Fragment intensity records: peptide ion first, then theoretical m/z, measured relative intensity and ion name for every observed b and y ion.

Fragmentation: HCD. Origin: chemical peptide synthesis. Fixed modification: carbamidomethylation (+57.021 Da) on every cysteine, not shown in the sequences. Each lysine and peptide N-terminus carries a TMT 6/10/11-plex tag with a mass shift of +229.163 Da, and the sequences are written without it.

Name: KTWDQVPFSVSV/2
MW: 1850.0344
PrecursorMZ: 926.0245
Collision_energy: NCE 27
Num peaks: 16
205.118 86 y2
391.219 43 y4
608.858 967 b6^2
635.340 892 y6
657.385 161 b7^2
730.919 526 b8^2
734.408 43 y7
774.435 838 b9^2
823.969 999 b10^2
862.467 54 y8
867.485 612 b11^2
874.555 43 b3
989.582 183 b4
1117.641 161 b5
1216.709 935 b6
1460.830 43 b8

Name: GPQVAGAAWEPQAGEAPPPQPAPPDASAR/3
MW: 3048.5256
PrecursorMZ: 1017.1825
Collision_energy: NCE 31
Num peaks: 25
357.182 24 y7^2
404.225 97 y4
553.783 49 y11^2
602.309 414 y12^2
611.371 49 b4
650.836 731 y13^2
682.409 73 b5
686.354 24 y14^2
713.358 292 y7
739.430 49 b6
810.467 146 b7
881.448 560 y9
927.461 24 y19^2
1067.583 219 b9
1106.559 219 y11
1196.626 999 b10
1203.612 244 y12
1300.664 853 y13
1371.702 97 y14
1421.737 49 b12
1492.775 49 b13
1557.766 73 y16
1628.803 24 y17
1678.839 97 b15
1749.876 195 b16

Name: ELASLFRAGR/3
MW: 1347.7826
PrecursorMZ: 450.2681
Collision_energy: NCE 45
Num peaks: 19
175.119 430 y1
230.143 20 y4^2
232.140 120 y2
303.178 360 y3
303.677 30 y5^2
359.213 999 b1
360.219 190 y6^2
403.735 20 y7^2
439.254 40 y8^2
472.297 779 b2
495.796 80 y9^2
523.813 10 b7^2
543.334 639 b3
606.347 10 y5
630.366 360 b4
743.450 40 b5
806.463 30 y7
877.500 30 y8
890.518 10 b6

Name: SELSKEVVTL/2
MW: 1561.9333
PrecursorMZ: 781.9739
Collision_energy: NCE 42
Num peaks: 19
132.102 20 y1
233.150 80 y2
317.202 180 b1
446.245 410 b2
502.313 150 b5^2
502.813 70 y7^2
559.329 200 b3
560.329 50 y5
566.834 999 b6^2
616.369 400 b7^2
646.361 120 b4
665.903 140 b8^2
716.427 30 b9^2
917.587 10 y6
1003.619 20 b5
1004.619 30 y7
1117.703 10 y8
1132.661 30 b6
1231.730 20 b7

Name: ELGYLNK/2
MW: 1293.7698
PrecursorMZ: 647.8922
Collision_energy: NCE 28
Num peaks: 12
359.213 999 b1
376.276 380 y1
472.297 619 b2
490.319 519 y2
529.318 290 b3
603.403 450 y3
692.382 490 b4
766.466 190 y4
805.466 320 b5
823.488 759 y5
919.509 240 b6
936.572 649 y6

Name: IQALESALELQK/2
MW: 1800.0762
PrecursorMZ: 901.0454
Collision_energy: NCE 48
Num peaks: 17
343.254 789 b1
376.276 360 y1
471.313 999 b2
504.334 180 y2
542.350 549 b3
617.418 120 y3
655.434 260 b4
746.461 40 y4
784.477 240 b5
859.545 20 y5
871.509 170 b6
930.582 10 y6
942.546 90 b7
1017.614 20 y7
1055.630 30 b8
1146.657 10 y8
1184.672 20 b9

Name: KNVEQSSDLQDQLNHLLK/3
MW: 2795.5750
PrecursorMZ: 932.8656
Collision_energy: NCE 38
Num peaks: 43
294.218 30 b1^2
351.239 30 b2^2
370.255 110 y4^2
376.276 629 y1
400.773 60 b3^2
427.276 30 y5^2
465.295 180 b4^2
483.819 20 y6^2
489.360 879 y2
529.324 180 b5^2
547.848 50 y7^2
572.840 140 b6^2
587.428 140 b1
602.444 579 y3
605.361 50 y8^2
616.356 60 b7^2
669.391 30 y9^2
673.869 999 b8^2
701.471 100 b2
725.933 50 y10^2
730.411 230 b9^2
739.503 290 y4
794.441 210 b10^2
800.539 80 b3
851.954 500 b11^2
853.546 250 y5
915.984 240 b12^2
929.582 120 b4
966.630 110 y6
972.526 70 b13^2
1029.547 70 b14^2
1057.641 70 b5
1094.688 60 y7
1098.077 60 b15^2
1144.673 50 b6
1209.715 80 y8
1211.161 30 b17^2
1231.705 40 b7
1337.774 30 y9
1346.732 210 b8
1459.816 50 b9
1587.874 20 b10
1702.901 40 b11

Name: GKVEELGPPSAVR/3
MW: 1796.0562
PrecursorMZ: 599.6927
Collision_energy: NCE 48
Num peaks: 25
175.119 999 y1
274.187 80 y2
287.192 130 b1
313.685 20 y6^2
322.728 140 b2^2
345.224 90 y3
372.263 140 b3^2
432.257 70 y4
436.784 430 b4^2
501.305 649 b5^2
529.309 160 y5
557.847 170 b6^2
586.358 539 b7^2
626.362 130 y6
634.884 50 b8^2
644.450 40 b2
683.383 150 y7
796.468 130 y8
872.561 40 b4
925.510 60 y9
1001.603 50 b5
1054.553 40 y10
1114.687 10 b6
1153.621 20 y11
1171.709 30 b7

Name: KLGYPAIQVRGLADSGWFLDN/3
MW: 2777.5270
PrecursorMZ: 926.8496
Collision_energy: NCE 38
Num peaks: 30
133.061 634 y1
248.088 788 y2
294.218 115 b1^2
350.760 115 b2^2
361.172 154 y3
379.270 423 b3^2
460.802 615 b4^2
508.240 58 y4
509.328 96 b5^2
544.847 384 b6^2
587.428 557 b1
601.389 173 b7^2
665.418 288 b8^2
700.512 173 b2
714.953 96 b9^2
757.534 211 b3
793.003 154 b10^2
821.514 38 b11^2
878.056 77 b12^2
913.574 77 b13^2
920.597 365 b4
971.088 884 b14^2
1014.604 173 b15^2
1043.115 999 b16^2
1088.687 77 b6
1136.154 384 b17^2
1201.771 58 b7
1209.689 115 b18^2
1323.744 77 b20^2
1329.829 38 b8

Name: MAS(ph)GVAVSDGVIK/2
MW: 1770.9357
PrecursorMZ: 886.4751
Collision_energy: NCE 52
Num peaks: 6
361.211 999 b1
376.276 559 y1
432.248 300 b2
489.360 190 y2
588.428 40 y3
645.450 110 y4

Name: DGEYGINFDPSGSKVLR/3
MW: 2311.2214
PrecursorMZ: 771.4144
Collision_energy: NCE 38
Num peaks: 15
175.119 80 y1
345.197 50 b1
402.219 10 b2
444.795 10 y6^2
488.311 10 y7^2
531.261 110 b3
536.837 999 y8^2
694.325 50 b4
751.346 150 b5
864.430 50 b6
975.615 10 y7
978.473 40 b7
1069.562 10 b16^2
1072.668 90 y8
1240.568 110 b9

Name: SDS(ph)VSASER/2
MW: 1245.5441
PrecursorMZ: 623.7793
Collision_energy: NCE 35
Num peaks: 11
175.119 999 y1
304.162 120 y2
317.202 170 b1
391.194 250 y3
432.229 819 b2
462.231 190 y4
549.263 380 y5
599.228 50 b3
648.331 480 y6
815.329 140 y7
1072.440 90 b8

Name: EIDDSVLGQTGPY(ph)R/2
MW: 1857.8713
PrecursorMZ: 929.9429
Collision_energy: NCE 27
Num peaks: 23
175.119 160 y1
359.213 320 b1
472.297 260 b2
515.201 70 y3
572.223 270 y4
587.324 809 b3
673.271 180 y5
702.351 999 b4
789.383 130 b5
858.351 400 y7
888.451 310 b6
971.435 250 y8
1001.535 430 b7
1058.557 60 b8
1070.503 60 y9
1157.535 649 y10
1186.615 170 b9
1272.562 509 y11
1287.663 140 b10
1344.684 90 b11
1387.589 100 y12
1500.673 170 y13
1684.767 60 b13